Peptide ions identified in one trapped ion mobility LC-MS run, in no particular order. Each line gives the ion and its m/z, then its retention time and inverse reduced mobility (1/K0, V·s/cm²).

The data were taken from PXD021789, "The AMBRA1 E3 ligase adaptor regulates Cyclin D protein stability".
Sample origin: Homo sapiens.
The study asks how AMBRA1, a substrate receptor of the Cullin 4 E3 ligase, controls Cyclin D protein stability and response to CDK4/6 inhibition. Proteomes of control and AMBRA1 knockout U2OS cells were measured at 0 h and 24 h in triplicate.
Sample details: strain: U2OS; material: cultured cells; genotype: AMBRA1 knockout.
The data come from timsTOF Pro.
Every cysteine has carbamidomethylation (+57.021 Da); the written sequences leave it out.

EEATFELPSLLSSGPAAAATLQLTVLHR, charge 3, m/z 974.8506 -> 1/K0 1.186, RT 38.5 min
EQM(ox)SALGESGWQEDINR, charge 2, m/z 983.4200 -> 1/K0 1.144, RT 17.6 min
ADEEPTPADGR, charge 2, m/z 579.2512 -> 1/K0 0.856, RT 2.2 min
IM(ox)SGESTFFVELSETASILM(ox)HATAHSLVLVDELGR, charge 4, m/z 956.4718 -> 1/K0 1.081, RT 46.2 min
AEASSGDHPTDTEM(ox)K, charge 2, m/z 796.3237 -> 1/K0 1.007, RT 0.2 min
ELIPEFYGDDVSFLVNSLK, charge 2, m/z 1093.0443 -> 1/K0 1.249, RT 38.1 min
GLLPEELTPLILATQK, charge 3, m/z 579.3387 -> 1/K0 0.879, RT 34.8 min
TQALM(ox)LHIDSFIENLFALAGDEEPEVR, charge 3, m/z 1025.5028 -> 1/K0 1.033, RT 43.9 min
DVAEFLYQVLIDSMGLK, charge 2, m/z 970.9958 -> 1/K0 1.243, RT 47.1 min
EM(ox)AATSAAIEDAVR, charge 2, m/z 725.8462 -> 1/K0 0.992, RT 14.6 min
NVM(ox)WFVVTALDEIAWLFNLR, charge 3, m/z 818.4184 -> 1/K0 1.085, RT 47.3 min
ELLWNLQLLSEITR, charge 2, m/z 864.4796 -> 1/K0 1.094, RT 38.2 min
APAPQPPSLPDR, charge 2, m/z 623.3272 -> 1/K0 0.911, RT 14.1 min
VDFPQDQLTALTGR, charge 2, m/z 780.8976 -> 1/K0 1.048, RT 24.0 min
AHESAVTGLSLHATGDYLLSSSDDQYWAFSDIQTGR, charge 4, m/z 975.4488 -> 1/K0 1.006, RT 29.5 min
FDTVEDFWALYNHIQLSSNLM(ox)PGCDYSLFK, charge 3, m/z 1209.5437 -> 1/K0 1.109, RT 39.4 min
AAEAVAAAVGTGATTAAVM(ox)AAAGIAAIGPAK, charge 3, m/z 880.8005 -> 1/K0 1.194, RT 32.2 min
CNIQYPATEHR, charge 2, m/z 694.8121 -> 1/K0 0.971, RT 7.9 min
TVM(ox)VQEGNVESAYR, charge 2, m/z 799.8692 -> 1/K0 1.031, RT 12.5 min
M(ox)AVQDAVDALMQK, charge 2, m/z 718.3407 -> 1/K0 1.001, RT 22.0 min
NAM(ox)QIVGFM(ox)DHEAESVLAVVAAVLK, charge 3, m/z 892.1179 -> 1/K0 1.111, RT 42.3 min